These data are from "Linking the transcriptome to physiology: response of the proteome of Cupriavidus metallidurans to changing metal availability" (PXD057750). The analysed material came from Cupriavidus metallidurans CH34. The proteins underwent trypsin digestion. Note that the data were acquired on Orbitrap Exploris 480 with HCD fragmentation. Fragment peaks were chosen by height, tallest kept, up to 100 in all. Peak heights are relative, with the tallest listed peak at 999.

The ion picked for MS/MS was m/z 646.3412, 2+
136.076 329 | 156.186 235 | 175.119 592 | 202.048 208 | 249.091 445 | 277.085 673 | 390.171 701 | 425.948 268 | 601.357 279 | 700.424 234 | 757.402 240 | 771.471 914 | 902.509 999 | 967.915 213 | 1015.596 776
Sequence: M[+15.9949]ELMAVIEALR, probability 99%
Modifications: oxidation on M1
Chemical formula: C55H98N14O17S2
Explained intensity: 79%
Backbone bonds with an ion: 6 of 10
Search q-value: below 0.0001
Precursor neutral mass: 1290.668 Da
Peaks accounted for:
175.119	y1
249.091	a2
277.085	b2
390.171	b3
601.357	y5
700.424	y6
771.471	y7
902.509	y8
1015.596	y9